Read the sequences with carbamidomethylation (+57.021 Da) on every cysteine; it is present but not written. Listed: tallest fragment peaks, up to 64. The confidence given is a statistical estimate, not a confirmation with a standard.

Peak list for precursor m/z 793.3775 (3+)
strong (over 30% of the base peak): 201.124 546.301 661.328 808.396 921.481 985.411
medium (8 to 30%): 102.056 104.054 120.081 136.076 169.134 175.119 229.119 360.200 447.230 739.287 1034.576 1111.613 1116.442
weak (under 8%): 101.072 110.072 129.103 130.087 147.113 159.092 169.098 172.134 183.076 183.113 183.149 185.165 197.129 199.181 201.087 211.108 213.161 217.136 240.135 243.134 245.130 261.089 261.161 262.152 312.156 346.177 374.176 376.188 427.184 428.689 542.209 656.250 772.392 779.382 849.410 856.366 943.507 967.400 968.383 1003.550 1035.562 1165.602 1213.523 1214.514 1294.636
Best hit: EVPVDDDNTVEMIIFDVSGQR (0.99)
Molecular formula: C101H160N26O38S
Monoisotopic mass: 2377.1108 Da
Precursor mass error: -0.0 ppm
Share of listed intensity explained: 75%
Protein match: Intraflagellar transport protein 27 homolog (Tb927.3.5550, Q580S0)
Protein's organism: Trypanosoma brucei
Neutral mass: 2377.111 Da
Fragment annotation: 101.072 is immonium Q | 102.056 is a1 | 104.054 is immonium M | 120.081 is immonium F | 169.134 is internal VP-CO | 175.119 is y1 | 197.129 is internal VP | 201.124 is a2 | 211.108 is b2-H2O | 217.136 is internal MI-CO | 229.119 is b2 | 245.130 is internal MI | 261.089 is internal EM | 261.161 is internal IF | 312.156 is internal PVD | 360.200 is y3 | 374.176 is internal EMI | 376.188 is internal IFD | 427.184 is internal PVDD | 447.230 is y4 | 542.209 is internal PVDDD | 546.301 is y5 | 656.250 is internal PVDDDN | 661.328 is y6 | 808.396 is y7 | 921.481 is y8 | 967.400 is b9-H2O | 968.383 is b9-NH3 | 985.411 is b9 | 1165.602 is y10 | 1213.523 is b11 | 1294.636 is y11

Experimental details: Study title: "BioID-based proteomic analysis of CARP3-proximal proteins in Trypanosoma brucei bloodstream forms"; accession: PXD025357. The sample was sourced from Trypanosoma brucei. The study asks which proteins lie close to the flagellar tip protein CARP3, which is needed for social motility and tsetse fly salivary gland colonization in Trypanosoma brucei. Sample details: material: cells; time: bloodstream form. Cleaved with trypsin. Mass spectrometer: Q Exactive. The software merged each recognised isotope cluster into one peak at charge 1.